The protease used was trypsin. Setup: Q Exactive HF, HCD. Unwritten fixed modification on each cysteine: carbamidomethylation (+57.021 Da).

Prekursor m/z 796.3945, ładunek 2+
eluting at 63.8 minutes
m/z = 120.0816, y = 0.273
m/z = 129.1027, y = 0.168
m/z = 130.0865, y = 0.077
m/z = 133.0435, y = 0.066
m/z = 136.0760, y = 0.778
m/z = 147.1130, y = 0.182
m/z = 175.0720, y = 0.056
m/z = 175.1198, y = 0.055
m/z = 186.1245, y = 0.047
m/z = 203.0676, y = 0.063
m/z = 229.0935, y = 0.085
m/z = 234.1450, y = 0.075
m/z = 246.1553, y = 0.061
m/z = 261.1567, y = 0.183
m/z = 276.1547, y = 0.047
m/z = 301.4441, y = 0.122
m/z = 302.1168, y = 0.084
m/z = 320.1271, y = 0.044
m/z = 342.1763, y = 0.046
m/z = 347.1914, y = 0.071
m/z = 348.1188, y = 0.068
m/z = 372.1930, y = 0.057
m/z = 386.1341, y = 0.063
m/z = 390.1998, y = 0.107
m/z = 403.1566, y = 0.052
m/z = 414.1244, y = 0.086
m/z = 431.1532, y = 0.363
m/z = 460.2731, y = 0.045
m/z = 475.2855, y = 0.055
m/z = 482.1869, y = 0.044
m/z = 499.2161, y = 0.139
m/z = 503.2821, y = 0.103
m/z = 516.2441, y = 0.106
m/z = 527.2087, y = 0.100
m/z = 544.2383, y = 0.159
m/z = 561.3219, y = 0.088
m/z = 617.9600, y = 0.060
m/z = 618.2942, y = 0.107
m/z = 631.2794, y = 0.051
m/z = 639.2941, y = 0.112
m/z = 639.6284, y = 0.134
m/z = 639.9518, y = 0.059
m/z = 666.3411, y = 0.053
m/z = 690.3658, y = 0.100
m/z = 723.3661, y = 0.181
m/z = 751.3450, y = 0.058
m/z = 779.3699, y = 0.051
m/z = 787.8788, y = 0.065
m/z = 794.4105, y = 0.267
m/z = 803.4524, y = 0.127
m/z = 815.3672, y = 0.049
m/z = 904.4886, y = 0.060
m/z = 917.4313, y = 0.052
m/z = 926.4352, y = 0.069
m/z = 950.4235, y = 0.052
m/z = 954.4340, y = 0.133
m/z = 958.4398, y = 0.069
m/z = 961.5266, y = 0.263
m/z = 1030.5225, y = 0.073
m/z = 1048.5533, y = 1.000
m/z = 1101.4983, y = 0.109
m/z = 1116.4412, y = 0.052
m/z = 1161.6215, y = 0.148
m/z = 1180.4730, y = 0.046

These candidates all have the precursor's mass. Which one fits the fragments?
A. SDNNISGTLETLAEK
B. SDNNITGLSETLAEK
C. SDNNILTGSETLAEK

A - SDNNISGTLETLAEK. The counts of b and y ions that match are 15 for A, 11 for B and 11 for C.

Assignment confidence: high
Fragment annotation: y1 147.1130; y2 276.1547; y3 347.1914; y4 460.2731; y5 561.3219; y6 690.3658; y7 803.4524; y8 904.4886; y9 961.5266; y10 1048.5533; y11 1161.6215; b2 203.0676; b4 431.1532; b5 544.2383; b6 631.2794; y1-H2O 129.1027; y1-NH3 130.0865; y10-H2O 1030.5225; b4-NH3 414.1244; b5-NH3 527.2087; a2 175.0720; a4 403.1566; a5 516.2441; precursor-NH3++ 787.8788; internal-NN 229.0935; internal-NNI 342.1763